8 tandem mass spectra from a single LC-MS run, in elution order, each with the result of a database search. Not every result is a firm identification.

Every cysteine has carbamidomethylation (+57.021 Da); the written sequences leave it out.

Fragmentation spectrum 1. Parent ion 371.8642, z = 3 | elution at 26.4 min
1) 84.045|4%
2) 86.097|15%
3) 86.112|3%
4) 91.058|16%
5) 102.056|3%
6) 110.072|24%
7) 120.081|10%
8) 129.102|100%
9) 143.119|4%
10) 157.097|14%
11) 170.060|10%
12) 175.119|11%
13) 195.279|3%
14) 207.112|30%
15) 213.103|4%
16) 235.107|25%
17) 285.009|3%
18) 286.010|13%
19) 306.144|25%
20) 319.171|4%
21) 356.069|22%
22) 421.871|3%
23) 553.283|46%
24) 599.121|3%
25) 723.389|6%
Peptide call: GVSFAVPHGSR
Reliability: secure
Other contenders: none
Theoretical neutral mass: 1112.5727 Da
Mass error: -1.7 ppm
Stretches of unproven order: G1-V2, S3-F4, A5-V6, P7-H8, G9-S10
Peak annotations: 129.10: a2+, 553.28: y5+, 207.11: int(SF-CO), 235.11: int(SF), 306.14: int(SFA), 110.07: imm H, 157.10: b2+, 175.12: y1+, 120.08: imm F, 723.39: y7+, 319.17: y3+

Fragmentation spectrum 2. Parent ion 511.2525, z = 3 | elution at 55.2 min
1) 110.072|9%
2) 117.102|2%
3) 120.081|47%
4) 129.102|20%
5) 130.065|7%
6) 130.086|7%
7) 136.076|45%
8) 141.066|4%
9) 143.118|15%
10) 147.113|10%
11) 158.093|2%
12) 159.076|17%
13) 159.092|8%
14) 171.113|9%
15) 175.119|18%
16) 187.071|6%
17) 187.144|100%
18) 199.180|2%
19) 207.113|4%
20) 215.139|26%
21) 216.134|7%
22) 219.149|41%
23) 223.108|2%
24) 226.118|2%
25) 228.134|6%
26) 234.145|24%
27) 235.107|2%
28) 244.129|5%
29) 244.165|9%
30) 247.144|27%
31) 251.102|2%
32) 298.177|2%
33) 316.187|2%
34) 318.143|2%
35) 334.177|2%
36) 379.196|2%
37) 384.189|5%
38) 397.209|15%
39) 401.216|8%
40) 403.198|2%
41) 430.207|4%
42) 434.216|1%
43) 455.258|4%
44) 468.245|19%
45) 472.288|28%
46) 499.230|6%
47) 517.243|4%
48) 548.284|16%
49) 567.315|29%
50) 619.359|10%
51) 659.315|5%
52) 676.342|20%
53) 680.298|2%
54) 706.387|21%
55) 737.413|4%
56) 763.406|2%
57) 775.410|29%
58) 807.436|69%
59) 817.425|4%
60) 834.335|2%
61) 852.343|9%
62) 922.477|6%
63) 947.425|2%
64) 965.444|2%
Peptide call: KDWSYDGIVAYSK
Reliability: secure
Other contenders: none
Theoretical neutral mass: 1530.7355 Da
Mass error: +0.1 ppm
Stretches of unproven order: K1-D2
Peak annotations: 136.08: imm Y, 567.32: y5+, 234.15: y2+, 129.10: y1-H2O+, 468.25: y4+, 397.21: y3+, 147.11: y1+, 852.34: b7+, 159.09: imm W, 130.09: y1-NH3+, 216.13: a2+, 499.23: b4-H2O+, 244.13: b2+, 517.24: b4+, 430.21: b3+, 737.41: y7+, 947.43: b8-H2O+, 965.44: b8+, 226.12: b2-H2O+, 334.18: int(VAY), 680.30: b5+, 379.20: y3-H2O+, 834.34: b7-H2O+
Probable second peptide in the scan: TLTSFPSIR, 2+, precursor 511.29. Ions: 175.12: y1+, 215.14: b2+, 316.19: b3+, 472.29: y4+, 619.36: y5+, 706.39: y6+, 807.44: y7+

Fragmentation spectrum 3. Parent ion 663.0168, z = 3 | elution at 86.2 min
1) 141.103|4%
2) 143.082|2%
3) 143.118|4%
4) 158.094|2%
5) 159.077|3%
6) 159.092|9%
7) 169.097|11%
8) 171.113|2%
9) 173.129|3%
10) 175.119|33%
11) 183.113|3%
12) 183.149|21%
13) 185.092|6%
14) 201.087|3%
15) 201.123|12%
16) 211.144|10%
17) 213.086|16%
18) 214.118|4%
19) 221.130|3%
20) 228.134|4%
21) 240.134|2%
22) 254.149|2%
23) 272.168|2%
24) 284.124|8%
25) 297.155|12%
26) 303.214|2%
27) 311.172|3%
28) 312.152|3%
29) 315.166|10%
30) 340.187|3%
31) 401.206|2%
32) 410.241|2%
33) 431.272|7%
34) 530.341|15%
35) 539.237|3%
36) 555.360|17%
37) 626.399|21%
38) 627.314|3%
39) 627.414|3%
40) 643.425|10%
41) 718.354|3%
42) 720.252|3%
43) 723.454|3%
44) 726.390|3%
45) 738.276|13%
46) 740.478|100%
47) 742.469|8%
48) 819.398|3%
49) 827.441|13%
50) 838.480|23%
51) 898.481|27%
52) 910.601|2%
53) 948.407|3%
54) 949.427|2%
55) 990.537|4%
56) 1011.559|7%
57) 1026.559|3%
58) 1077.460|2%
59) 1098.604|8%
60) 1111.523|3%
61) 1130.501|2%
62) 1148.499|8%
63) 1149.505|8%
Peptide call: GGVTGIEVTFSTPDAPAVIR
Reliability: probable
Other contenders: none
Theoretical neutral mass: 1986.0422 Da
Mass error: -6.9 ppm
Stretches of unproven order: G1-V3, G5-F10, S11-T12, P13-D14, P16-I19
Peak annotations: 175.12: y1+, 838.48: y8+, 626.40: y6+, 555.36: y5+, 297.16: b4-H2O+, 315.17: b4+, 284.12: int(PDA), 214.12: b3+, 1026.56: y10+, 401.21: int(TGIE), 240.13: int(APA), 158.09: y1-NH3+

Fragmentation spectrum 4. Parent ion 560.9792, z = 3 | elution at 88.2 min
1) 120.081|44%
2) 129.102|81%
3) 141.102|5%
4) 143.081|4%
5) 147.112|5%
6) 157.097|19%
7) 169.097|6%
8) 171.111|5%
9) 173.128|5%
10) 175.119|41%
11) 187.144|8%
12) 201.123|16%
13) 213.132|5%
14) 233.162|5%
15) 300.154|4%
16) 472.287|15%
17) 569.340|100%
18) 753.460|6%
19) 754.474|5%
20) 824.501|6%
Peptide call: GVETLEDLAAIPPTVR
Reliability: probable
Other contenders: none
Theoretical neutral mass: 1679.9094 Da
Mass error: +3.8 ppm
Protein: ABC transporter ATP-binding protein (MLI01_17740, A0A4Y4B7W5)
Protein positions: 279-294
Stretches of unproven order: G1-V2, E3-L8, A10-I11, P13-V15
Peak annotations: 569.34: y5+, 129.10: a2+, 175.12: y1+, 157.10: b2+, 201.12: int(TV), 472.29: y4+, 753.46: y7+, 824.50: y8+, 173.13: int(TV-CO), 300.15: int(DLA), 143.08: int(AA)

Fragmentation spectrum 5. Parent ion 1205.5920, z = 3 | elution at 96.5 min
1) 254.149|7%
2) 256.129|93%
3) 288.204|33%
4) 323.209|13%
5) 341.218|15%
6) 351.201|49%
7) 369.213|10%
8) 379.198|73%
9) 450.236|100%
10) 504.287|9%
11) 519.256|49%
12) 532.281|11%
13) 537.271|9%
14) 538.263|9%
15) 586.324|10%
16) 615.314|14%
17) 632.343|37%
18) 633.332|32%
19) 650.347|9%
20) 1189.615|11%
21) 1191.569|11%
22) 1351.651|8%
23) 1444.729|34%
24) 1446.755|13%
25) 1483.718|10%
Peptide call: (-17.03)-QAVPASIYTGPSSDSSDAPSRIPSAASETEALAELR
Reliability: uncertain
Other contenders: none
Peak annotations: 450.24: b5+, 256.13: int(PAS), 379.20: b4+, 519.26: b6-H2O+, 351.20: a4+, 632.34: b7-H2O+, 1444.73: y14+, 288.20: y2+, 633.33: b7-NH3+, 1189.62: y11+, 532.28: int(PASIY), 369.21: int(PASI), 650.35: b7+, 537.27: b6+, 254.15: a3+

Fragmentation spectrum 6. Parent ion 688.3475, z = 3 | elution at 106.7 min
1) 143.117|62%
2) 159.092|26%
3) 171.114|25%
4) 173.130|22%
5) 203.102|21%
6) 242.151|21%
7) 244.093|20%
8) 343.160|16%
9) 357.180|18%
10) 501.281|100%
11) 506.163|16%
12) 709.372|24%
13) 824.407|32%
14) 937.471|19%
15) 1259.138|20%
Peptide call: AGLQDVIENWLDAHPASAR
Reliability: probable
Other contenders: none
Theoretical neutral mass: 2062.0232 Da
Mass error: -1.2 ppm
Stretches of unproven order: A1-L3, Q4-W10, A13-H14, P15-R19
Peak annotations: 501.28: y5+, 143.12: int(GL-CO), 824.41: y8+, 159.09: imm W, 171.11: int(GL), 709.37: y7+, 242.15: b3+, 244.09: int(QD), 937.47: y9+, 357.18: int(LQD), 343.16: int(QDV)

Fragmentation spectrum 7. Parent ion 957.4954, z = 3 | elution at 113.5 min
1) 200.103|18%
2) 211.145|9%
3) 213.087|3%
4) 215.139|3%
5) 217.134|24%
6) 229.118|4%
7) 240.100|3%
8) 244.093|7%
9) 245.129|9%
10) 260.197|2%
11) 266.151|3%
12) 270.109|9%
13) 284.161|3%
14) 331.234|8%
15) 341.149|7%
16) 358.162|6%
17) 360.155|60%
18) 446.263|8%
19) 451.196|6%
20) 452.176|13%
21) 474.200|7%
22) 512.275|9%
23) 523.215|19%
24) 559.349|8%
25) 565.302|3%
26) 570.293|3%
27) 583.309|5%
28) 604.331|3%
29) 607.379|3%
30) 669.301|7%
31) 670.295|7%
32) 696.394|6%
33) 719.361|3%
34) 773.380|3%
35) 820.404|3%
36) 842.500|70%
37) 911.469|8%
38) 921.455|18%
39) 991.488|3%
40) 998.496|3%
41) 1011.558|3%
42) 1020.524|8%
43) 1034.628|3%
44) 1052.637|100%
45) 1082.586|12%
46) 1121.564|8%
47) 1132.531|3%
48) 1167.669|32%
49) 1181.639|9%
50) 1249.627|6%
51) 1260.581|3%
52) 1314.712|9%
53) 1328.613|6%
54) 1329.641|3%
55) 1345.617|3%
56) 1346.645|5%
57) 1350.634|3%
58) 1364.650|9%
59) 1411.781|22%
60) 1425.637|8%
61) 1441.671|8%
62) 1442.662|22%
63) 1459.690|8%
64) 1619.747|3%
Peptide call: QAGPDAFKLSSNENPFDPLPSVLDALK
Reliability: probable
Other contenders: none
Theoretical neutral mass: 2869.4498 Da
Mass error: +5.1 ppm
Stretches of unproven order: Q1-A2, G3-E13, P18-L19, P20-V22, L26-K27
Peak annotations: 1052.64: y10+, 842.50: y8+, 360.16: int(PFD), 1167.67: y11+, 217.13: int(PF-CO), 1411.78: y13+, 1442.66: b14-NH3+, 523.22: b6-NH3+, 200.10: b2+, 452.18: b5-NH3+, 512.28: int(PSVLD), 270.11: int(GPD), 1314.71: y12+, 211.15: int(PL), 245.13: int(PF), 1459.69: b14+, 911.47: b9-NH3+, 331.23: y3+, 559.35: y5+, 446.26: y4+, 1441.67: b14-H2O+, 474.20: int(NPFD), 670.30: b7-NH3+, 669.30: b7-H2O+, 244.09: int(NE), 1328.61: b13-NH3+, 451.20: b5-H2O+, 583.31: int(PSVLDA), 229.12: int(LD), 213.09: int(PD), 1345.62: b13+, 998.50: b10-NH3+, 266.15: int(PSV-H2O), 284.16: int(PSV), 570.29: int(PFDPL), 240.10: b3-NH3+, 607.38: int(PLPSVL), 1034.63: y10-H2O+, 260.20: y2+

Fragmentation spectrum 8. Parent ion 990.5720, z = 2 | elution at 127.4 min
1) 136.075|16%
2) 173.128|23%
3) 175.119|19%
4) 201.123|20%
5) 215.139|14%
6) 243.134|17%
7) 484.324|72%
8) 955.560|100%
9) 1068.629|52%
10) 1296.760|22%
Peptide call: TVLEQLDILGSEVVPVLR
Reliability: probable
Other contenders: none
Theoretical neutral mass: 1979.1303 Da
Mass error: -0.4 ppm
Stretches of unproven order: T1-V2, L3-L6, D7-I8, G10-V14, P15-L17
Peak annotations: 955.56: y9+, 484.32: y4+, 1068.63: y10+, 173.13: a2+, 1296.76: y12+, 201.12: b2+, 175.12: y1+, 243.13: int(LE), 215.14: int(LE-CO)

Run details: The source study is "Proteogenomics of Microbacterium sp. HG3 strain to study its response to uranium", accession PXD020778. The sample is from Microbacterium sp. Conditions of this sample: strain: HG3. Cleavage enzyme: trypsin. Run on Q Exactive HF.